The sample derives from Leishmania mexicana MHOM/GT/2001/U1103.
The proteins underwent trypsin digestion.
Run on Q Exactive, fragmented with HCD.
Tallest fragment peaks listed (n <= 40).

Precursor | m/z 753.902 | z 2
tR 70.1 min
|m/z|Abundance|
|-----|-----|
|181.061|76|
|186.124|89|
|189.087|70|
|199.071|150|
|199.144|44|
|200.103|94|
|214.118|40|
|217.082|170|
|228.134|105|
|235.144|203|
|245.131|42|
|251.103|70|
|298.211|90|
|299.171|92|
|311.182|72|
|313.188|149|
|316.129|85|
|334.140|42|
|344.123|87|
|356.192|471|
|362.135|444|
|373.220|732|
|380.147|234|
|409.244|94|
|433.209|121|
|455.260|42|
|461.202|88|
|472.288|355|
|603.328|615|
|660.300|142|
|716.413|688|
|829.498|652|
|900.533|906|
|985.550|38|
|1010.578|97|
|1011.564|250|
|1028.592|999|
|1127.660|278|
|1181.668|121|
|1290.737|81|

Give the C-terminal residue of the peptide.
R, arginine.

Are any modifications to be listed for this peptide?
Modifications to report: none.

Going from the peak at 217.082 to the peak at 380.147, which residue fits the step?
The interval measures 163.065 and matches tyrosine (Y), residue mass 163.063.

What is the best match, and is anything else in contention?
  ESYVQALLMVPTR 99%

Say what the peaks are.
189.087 (a(2)); 199.071 (b(2)-18); 200.103 (int QA); 217.082 (b(2)); 228.134 (int VQ); 245.131 (int LM); 251.103 (int SY); 298.211 (int ALL); 299.171 (int VQA); 313.188 (int QAL); 356.192 (y(3)-17); 362.135 (b(3)-18); 373.220 (y(3)); 380.147 (b(3)); 455.260 (y(4)-17); 461.202 (b(4)-18); 472.288 (y(4)); 603.328 (y(5)); 660.300 (b(6)-18); 716.413 (y(6)); 829.498 (y(7)); 900.533 (y(8)); 1010.578 (y(9)-18); 1011.564 (y(9)-17); 1028.592 (y(9)); 1127.660 (y(10))